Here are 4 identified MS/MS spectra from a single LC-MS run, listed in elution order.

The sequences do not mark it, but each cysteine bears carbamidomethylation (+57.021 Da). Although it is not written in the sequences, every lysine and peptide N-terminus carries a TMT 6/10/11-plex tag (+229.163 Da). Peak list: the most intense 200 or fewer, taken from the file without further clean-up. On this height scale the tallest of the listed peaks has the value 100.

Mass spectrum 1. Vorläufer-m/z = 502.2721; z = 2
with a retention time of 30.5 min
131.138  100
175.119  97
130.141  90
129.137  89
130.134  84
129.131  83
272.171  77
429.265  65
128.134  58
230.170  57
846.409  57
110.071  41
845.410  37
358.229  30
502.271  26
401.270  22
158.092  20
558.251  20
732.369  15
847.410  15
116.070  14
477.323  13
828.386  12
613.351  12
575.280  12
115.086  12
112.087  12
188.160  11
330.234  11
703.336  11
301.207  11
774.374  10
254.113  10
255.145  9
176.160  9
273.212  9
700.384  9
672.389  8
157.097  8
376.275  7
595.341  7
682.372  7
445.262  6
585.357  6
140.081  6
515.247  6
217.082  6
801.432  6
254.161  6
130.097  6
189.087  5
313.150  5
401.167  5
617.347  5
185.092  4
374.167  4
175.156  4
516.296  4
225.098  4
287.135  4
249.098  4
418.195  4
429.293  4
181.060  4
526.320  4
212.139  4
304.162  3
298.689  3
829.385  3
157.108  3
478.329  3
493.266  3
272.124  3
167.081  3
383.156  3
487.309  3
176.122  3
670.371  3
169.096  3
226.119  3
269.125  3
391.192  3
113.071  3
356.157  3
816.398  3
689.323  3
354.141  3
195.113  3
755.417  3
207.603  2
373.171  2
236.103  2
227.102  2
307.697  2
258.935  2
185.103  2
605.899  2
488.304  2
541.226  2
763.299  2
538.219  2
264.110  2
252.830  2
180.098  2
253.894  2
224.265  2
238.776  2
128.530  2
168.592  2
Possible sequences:
#1 AGAPSSER	0.99
PTMs: only the fixed ones
Molecular formula: C38[13C]4H71N12[15N]O15
Species: Homo sapiens
Residues whose order the peaks leave open: none
Interpreted peaks: 175.119 [y1], 304.162 [y2], 391.192 [y3], 575.280 [y5], 703.336 [y7], 301.207 [b1], 358.229 [b2], 429.265 [b3], 526.320 [b4], 613.351 [b5], 700.384 [b6], 157.108 [y1-H2O], 158.092 [y1-NH3], 287.135 [y2-NH3], 374.167 [y3-NH3], 558.251 [y5-NH3], 595.341 [b5-H2O], 682.372 [b6-H2O], 273.212 [a1], 330.234 [a2], 401.270 [a3], 585.357 [a5], 672.389 [a6], 493.266 [prec-H2O^2], 502.271 [prec^2], 226.119 [internal GAP], 254.113 [internal PSS-H2O], 272.124 [internal PSS], 313.150 [internal GAPS], 401.167 [internal PSSE], 112.087 [immonium R-NH3], 230.170 [tag ion], 128.134 [tag reporter], 129.131 [tag reporter], 129.137 [tag reporter], 130.134 [tag reporter], 130.141 [tag reporter], 131.138 [tag reporter], 176.122 [y1 iso1]

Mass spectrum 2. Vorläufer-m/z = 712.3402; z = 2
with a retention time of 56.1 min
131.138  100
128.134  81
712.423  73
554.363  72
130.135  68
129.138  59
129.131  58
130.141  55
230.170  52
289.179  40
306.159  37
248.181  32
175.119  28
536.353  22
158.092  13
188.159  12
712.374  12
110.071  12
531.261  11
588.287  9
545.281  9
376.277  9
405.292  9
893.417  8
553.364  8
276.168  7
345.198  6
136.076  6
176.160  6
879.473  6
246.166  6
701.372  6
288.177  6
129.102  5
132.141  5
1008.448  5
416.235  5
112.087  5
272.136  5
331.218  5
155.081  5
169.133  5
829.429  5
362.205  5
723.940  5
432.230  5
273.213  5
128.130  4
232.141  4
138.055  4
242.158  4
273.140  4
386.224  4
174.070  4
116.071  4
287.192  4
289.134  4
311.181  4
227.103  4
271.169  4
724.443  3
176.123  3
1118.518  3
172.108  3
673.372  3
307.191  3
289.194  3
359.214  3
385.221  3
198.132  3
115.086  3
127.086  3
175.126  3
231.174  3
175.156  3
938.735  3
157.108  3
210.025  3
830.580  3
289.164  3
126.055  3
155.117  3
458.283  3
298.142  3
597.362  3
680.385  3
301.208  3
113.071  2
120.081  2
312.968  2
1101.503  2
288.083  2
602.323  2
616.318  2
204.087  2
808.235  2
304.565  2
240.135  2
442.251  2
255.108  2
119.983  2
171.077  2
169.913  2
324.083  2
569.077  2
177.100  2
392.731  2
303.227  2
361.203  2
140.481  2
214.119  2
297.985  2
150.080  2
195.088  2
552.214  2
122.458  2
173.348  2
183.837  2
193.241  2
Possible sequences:
#1 ADDGLQSSDMR	0.99
PTMs: only the fixed ones
Molecular formula: C53[13C]4H95N16[15N]O23S
Species: Homo sapiens
Residues whose order the peaks leave open: S7-D9
Interpreted peaks: 175.119 [y1], 306.159 [y2], 893.417 [y8], 1008.448 [y9], 301.208 [b1], 416.235 [b2], 531.261 [b3], 588.287 [b4], 701.372 [b5], 829.429 [b6], 1118.518 [b9], 157.108 [y1-H2O], 158.092 [y1-NH3], 289.134 [y2-NH3], 1101.503 [b9-NH3], 273.213 [a1], 673.372 [a5], 288.083 [internal DDG], 112.087 [immonium R-NH3], 230.170 [tag ion], 128.130 [tag reporter], 128.134 [tag reporter], 129.131 [tag reporter], 129.138 [tag reporter], 130.135 [tag reporter], 130.141 [tag reporter], 131.138 [tag reporter], 132.141 [tag reporter iso1], 176.123 [y1 iso1], 231.174 [tag ion iso1]

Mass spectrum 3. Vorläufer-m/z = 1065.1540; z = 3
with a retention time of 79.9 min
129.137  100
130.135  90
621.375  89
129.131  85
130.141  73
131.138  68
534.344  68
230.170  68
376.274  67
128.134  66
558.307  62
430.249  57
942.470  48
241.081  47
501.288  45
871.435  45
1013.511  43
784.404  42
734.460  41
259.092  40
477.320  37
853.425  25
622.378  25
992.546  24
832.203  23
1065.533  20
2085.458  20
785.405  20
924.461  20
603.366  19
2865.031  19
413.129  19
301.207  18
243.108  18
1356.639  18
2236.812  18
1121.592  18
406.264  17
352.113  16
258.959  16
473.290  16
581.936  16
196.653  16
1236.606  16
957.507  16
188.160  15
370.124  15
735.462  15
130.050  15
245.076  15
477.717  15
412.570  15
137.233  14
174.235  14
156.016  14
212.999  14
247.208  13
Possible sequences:
#1 AEAGPESAAGGQEEEEGEDEEELSGTK	0.99
PTMs: only the fixed ones
Molecular formula: C124[13C]8H207N31[15N]2O58
Species: Homo sapiens
Residues whose order the peaks leave open: P5-E6, G10-E18
Interpreted peaks: 376.274 [y1], 477.320 [y2], 534.344 [y3], 621.375 [y4], 734.460 [y5], 992.546 [y7], 1121.592 [y8], 1236.606 [y9], 301.207 [b1], 430.249 [b2], 501.288 [b3], 558.307 [b4], 784.404 [b6], 871.435 [b7], 942.470 [b8], 1013.511 [b9], 603.366 [y4-H2O], 853.425 [b7-H2O], 924.461 [b8-H2O], 473.290 [a3], 241.081 [internal EE-H2O], 243.108 [internal GGQ], 245.076 [internal ED], 259.092 [internal EE], 230.170 [tag ion], 128.134 [tag reporter], 129.131 [tag reporter], 129.137 [tag reporter], 130.135 [tag reporter], 130.141 [tag reporter], 131.138 [tag reporter], 622.378 [y4 iso1], 735.462 [y5 iso1], 785.405 [b6 iso1]

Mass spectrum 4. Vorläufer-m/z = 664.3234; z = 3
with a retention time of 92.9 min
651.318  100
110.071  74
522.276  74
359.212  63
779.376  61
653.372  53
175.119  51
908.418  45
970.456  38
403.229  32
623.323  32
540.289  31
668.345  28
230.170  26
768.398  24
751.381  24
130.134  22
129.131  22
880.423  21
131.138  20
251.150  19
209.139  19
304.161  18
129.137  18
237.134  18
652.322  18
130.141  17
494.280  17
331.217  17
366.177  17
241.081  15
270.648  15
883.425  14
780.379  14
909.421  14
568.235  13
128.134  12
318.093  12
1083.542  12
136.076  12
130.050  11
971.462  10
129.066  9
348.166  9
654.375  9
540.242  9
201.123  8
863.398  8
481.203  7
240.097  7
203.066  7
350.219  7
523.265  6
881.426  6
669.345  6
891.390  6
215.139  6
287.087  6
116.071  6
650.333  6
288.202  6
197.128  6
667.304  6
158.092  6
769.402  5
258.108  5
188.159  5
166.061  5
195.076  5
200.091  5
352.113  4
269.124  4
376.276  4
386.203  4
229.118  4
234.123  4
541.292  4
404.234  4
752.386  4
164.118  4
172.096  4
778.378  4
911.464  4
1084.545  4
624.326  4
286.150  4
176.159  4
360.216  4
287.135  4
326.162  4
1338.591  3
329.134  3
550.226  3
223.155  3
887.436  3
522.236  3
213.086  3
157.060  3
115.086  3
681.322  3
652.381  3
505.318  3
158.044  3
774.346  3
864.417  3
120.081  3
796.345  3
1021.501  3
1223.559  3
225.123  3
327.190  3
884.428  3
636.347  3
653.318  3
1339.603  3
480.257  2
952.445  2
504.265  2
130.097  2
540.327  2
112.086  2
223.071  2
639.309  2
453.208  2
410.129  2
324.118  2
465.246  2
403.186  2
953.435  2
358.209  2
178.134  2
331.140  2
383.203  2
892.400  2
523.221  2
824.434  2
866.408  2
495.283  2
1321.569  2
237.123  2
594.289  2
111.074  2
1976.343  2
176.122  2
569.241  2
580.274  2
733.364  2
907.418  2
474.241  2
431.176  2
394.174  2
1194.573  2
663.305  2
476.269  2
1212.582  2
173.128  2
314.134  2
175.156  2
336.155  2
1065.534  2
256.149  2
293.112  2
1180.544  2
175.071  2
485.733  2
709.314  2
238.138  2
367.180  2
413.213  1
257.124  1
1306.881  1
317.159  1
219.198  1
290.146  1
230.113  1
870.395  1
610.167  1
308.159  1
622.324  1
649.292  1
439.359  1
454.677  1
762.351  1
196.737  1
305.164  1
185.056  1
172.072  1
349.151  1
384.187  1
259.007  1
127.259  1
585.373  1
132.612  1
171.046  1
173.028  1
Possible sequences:
#1 EYEQELSDDLHVER	0.99
PTMs: only the fixed ones
Molecular formula: C82[13C]4H132N21[15N]O32
Species: Homo sapiens
Residues whose order the peaks leave open: none
Interpreted peaks: 175.119 [y1], 304.161 [y2], 403.229 [y3], 540.289 [y4], 270.648 [y4^2], 653.372 [y5], 327.190 [y5^2], 768.398 [y6], 883.425 [y7], 970.456 [y8], 485.733 [y8^2], 1083.542 [y9], 1212.582 [y10], 359.212 [b1], 522.276 [b2], 651.318 [b3], 779.376 [b4], 908.418 [b5], 1021.501 [b6], 1223.559 [b8], 1338.591 [b9], 158.092 [y1-NH3], 286.150 [y2-H2O], 287.135 [y2-NH3], 386.203 [y3-NH3], 523.265 [y4-NH3], 636.347 [y5-NH3], 952.445 [y8-H2O], 953.435 [y8-NH3], 1065.534 [y9-H2O], 1194.573 [y10-H2O], 504.265 [b2-H2O], 762.351 [b4-NH3], 891.390 [b5-NH3], 1321.569 [b9-NH3], 331.217 [a1], 494.280 [a2], 623.323 [a3], 751.381 [a4], 880.423 [a5], 173.128 [internal LS-CO], 175.071 [internal SD-CO], 185.056 [internal SD-H2O], 201.123 [internal LS], 203.066 [internal SD], 209.139 [internal HV-CO], 223.155 [internal LH-CO], 229.118 [internal DL], 230.113 [internal EQ-CO], 237.134 [internal HV], 240.097 [internal EQ-H2O], 251.150 [internal LH], 258.108 [internal EQ], 293.112 [internal YE], 318.093 [internal SDD], 350.219 [internal LHV], 366.177 [internal DLH], 431.176 [internal LSDD], 465.246 [internal DLHV], 481.203 [internal DDLH], 110.071 [immonium H], 112.086 [immonium R-NH3], 136.076 [immonium Y], 230.170 [tag ion], 128.134 [tag reporter], 129.131 [tag reporter], 129.137 [tag reporter], 130.134 [tag reporter], 130.141 [tag reporter], 131.138 [tag reporter], 111.074 [immonium H iso1], 176.122 [y1 iso1], 238.138 [internal HV iso1], 305.164 [y2 iso1], 360.216 [b1 iso1], 367.180 [internal DLH iso1], 404.234 [y3 iso1], 495.283 [a2 iso1], 541.292 [y4 iso1], 624.326 [a3 iso1], 652.322 [b3 iso1], 654.375 [y5 iso1], 752.386 [a4 iso1], 769.402 [y6 iso1], 780.379 [b4 iso1], 881.426 [a5 iso1], 884.428 [y7 iso1], 892.400 [b5-NH3 iso1], 909.421 [b5 iso1], 971.462 [y8 iso1], 1084.545 [y9 iso1], 1339.603 [b9 iso1]

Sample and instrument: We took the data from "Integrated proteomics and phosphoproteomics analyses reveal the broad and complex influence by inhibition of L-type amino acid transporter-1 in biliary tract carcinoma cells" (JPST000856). Sample organism: Homo sapiens. Sample conditions: strain: KKU-100; material: biliary tract cancer cells; extract: whole proteome. The proteins had been digested by trypsin. Data acquired on Q Exactive.